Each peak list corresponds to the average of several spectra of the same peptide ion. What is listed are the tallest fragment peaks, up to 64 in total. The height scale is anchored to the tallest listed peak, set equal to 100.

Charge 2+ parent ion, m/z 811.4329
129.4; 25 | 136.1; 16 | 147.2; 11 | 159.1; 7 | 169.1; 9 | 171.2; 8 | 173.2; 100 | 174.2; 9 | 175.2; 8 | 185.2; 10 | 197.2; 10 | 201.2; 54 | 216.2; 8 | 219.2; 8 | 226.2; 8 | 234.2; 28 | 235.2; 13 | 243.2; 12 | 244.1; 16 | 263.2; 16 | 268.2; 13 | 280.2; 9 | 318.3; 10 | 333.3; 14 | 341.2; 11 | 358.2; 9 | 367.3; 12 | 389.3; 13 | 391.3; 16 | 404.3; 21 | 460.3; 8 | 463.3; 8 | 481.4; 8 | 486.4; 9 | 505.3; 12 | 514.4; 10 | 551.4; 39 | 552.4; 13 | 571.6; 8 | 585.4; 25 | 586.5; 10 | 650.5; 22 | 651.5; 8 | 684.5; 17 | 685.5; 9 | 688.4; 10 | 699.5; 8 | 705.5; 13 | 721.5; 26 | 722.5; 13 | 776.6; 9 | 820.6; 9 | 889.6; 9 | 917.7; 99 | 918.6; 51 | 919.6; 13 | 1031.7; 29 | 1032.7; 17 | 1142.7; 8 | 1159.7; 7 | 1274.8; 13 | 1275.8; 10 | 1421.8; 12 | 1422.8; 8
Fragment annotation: 147.2 -> y1, 173.2 -> a2, 201.2 -> b2, 216.2 -> y2-H2O, 234.2 -> y2, 333.3 -> y3, 404.3 -> y4, 463.3 -> b4, 551.4 -> y5, 552.4 -> y5 iso1, 571.6 -> y11-H2O^2+, 650.5 -> y6, 651.5 -> y6 iso1, 688.4 -> b6-NH3, 705.5 -> b6, 721.5 -> y7, 722.5 -> y7 iso1, 820.6 -> y8, 917.7 -> y9, 918.6 -> y9 iso1, 1031.7 -> y10, 1032.7 -> y10 iso1, 1142.7 -> y11-NH3, 1159.7 -> y11, 1274.8 -> y12, 1275.8 -> y12 iso1, 1421.8 -> y13, 1422.8 -> y13 iso1
Candidates:
1. TVFDQNPVAVFAVSK - 99%
PTMs: none; Chemical formula: C75H116N18O22; Monoisotopic mass: 1620.8512 Da; Explained intensity: 61%; Cleavages seen: 13 of 14; Order not fixed by the main ion series: T1-V2

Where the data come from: This sample is of Zea mays origin. Method used for fragmentation: HCD. Fragment m/z values are accurate only to about 0.5.